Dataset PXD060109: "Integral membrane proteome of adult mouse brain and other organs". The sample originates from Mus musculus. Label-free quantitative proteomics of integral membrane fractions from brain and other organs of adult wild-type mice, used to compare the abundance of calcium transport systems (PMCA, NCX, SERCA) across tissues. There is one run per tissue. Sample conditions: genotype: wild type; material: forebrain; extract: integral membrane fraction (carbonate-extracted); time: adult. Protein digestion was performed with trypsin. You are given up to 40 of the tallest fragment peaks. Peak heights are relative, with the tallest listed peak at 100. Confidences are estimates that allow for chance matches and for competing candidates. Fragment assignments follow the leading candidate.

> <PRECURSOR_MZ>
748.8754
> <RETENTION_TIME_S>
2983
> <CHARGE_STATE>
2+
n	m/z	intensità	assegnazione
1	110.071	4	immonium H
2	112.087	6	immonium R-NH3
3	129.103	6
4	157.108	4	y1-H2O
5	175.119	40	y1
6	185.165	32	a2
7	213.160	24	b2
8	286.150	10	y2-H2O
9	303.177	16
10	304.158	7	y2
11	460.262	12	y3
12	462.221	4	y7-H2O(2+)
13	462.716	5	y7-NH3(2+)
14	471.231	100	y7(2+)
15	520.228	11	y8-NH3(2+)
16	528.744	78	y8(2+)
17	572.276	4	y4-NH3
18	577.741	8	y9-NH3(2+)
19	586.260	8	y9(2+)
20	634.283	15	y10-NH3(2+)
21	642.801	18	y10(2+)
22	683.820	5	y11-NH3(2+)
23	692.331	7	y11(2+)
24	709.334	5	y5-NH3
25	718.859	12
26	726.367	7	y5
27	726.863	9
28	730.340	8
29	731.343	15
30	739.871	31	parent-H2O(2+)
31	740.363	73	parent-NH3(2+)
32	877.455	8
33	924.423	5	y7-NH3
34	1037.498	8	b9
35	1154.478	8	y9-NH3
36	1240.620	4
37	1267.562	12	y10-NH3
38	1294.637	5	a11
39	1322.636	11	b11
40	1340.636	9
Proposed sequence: LVLDDTNHERER
Chance of being right: 99%
Chemical formula: C61H101N21O23; Monoisotopic mass: 1495.7379 Da; Share of listed intensity explained: 87%; Bond coverage: 9 of 11; Source protein: 2',3'-cyclic-nucleotide 3'-phosphodiesterase (Cnp, P16330); Taxon: Mus musculus; Measured neutral mass: 1495.736 Da; Residues the ladder does not order: T6-N7, H8-E9